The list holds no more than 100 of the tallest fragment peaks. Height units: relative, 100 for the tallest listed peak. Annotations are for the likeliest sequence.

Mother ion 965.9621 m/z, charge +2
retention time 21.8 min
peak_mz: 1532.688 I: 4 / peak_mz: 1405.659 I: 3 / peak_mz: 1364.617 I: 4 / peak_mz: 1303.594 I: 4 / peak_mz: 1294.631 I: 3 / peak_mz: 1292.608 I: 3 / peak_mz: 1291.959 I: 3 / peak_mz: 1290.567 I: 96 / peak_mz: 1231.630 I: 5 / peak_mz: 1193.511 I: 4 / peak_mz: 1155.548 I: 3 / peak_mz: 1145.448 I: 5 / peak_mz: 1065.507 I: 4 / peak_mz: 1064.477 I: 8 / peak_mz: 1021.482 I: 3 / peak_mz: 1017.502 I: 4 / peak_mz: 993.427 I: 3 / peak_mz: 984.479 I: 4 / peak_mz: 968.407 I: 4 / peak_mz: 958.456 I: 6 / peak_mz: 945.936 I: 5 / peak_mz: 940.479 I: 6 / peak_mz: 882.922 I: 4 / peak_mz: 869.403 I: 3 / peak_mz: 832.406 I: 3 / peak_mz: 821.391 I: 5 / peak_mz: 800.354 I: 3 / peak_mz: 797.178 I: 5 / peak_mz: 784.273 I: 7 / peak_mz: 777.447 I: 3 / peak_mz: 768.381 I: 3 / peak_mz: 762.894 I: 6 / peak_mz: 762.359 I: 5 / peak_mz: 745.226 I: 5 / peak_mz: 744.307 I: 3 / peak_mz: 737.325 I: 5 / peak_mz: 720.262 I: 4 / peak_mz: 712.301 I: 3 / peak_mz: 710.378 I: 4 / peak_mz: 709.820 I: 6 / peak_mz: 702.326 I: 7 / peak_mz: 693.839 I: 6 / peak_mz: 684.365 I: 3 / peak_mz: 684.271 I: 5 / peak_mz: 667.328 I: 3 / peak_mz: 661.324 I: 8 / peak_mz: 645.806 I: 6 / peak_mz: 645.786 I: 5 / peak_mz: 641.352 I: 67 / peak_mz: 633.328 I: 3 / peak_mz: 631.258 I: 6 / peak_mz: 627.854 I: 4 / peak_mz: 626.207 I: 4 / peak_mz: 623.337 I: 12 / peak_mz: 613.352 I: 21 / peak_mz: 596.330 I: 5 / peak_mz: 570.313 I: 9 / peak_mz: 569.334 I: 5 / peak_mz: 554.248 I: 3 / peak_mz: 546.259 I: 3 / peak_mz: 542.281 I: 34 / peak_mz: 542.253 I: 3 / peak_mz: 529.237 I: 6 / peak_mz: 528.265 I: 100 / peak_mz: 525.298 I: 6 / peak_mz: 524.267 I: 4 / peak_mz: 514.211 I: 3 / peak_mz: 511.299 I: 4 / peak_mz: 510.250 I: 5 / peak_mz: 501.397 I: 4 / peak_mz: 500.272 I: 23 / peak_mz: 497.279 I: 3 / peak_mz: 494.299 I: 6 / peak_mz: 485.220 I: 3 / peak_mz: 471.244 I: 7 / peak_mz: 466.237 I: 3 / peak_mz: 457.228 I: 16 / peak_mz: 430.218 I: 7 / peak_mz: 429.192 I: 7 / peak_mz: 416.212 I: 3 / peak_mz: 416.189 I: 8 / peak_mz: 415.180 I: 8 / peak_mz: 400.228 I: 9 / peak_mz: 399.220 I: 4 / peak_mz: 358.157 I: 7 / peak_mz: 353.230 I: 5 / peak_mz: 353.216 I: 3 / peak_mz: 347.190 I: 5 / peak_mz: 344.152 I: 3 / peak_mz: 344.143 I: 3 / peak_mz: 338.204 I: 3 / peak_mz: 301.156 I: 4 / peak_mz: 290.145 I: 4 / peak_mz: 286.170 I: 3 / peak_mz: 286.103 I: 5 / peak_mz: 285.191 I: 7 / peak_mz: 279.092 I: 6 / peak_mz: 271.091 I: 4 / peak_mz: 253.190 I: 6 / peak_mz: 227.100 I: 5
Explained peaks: 737.325 = y7 | 1064.477 = y10 +PTE | 1193.511 = y11 +E | 1290.567 = y12 +P | 645.786 = y12(2+) | 702.326 = y13(2+) +I | 1532.688 = y14 +E | 399.220 = b4 | 528.265 = b5 +E | 641.352 = b6 +I | 416.212 = y4-H2O | 510.250 = b5-H2O | 623.337 = b6-H2O | 500.272 = a5 | 613.352 = a6 | 227.100 = int PE | 344.143 = int VDE | 358.157 = int DEI | 415.180 = int AVDE | 457.228 = int VDEI | 631.258 = int PTETSD
Hits:
1. IAVDEIPEPTETSDASEK (90%)
Modified residues: none
Monoisotopic mass: 1929.9055 Da
Matched intensity: 51%
Bond coverage: 6 of 17
Precursor neutral mass: 1929.910 Da
Residues the ladder does not order: I1-D4, P9-E11, T12-K18

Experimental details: Sample species: Nicotiana benthamiana. Experimental condition: material: leaf; treatment: TurboID-EYFP-p14 (bait); extract: streptavidin enrichment of biotinylated proteins; dose: 200 µM biotin; time: 40 h post-infiltration plus 6 h biotin; method: timsTOF Pro 2, DDA. The digest was prepared with trypsin.